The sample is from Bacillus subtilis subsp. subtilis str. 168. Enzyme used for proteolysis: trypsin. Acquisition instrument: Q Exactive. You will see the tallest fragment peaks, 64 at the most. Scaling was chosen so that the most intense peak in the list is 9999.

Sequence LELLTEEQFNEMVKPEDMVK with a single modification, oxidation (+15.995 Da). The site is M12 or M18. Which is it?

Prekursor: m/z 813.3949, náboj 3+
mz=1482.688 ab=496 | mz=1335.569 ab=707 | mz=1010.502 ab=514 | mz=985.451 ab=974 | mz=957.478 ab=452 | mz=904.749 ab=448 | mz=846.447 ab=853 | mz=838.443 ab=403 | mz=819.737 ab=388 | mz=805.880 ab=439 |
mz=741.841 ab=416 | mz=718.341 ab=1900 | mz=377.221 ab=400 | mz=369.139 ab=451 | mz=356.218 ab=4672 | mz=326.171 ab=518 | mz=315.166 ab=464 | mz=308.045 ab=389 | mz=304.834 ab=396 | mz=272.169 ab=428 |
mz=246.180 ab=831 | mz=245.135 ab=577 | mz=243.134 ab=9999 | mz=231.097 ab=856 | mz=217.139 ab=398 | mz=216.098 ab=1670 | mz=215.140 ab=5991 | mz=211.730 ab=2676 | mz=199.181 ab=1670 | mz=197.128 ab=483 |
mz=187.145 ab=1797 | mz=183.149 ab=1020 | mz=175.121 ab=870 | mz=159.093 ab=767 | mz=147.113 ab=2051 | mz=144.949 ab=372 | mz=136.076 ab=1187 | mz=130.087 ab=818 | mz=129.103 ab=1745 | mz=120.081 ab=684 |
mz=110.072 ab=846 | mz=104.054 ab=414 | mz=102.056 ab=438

Assigned site M12: LELLTEEQFNEM[+15.9949]VKPEDMVK. The modification must be on M12, not on M18, to fit y3 at 377.221, y6 at 718.341 and y7 at 846.447.

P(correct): 99%
Peak identities:
* 243.134 = b2
* 215.140 = a2
* 356.218 = b3
* 147.113 = y1
* 718.341 = y6
* 129.103 = y1-H2O
* 985.451 = y16++
* 231.097 = int(TE)
* 846.447 = y7
* 246.180 = y2
* 130.087 = y1-NH3
* 120.081 = immonium F
* 1482.688 = y12
* 805.880 = y13++
* 102.056 = immonium E
* 741.841 = y12++
* 104.054 = immonium M
* 377.221 = y3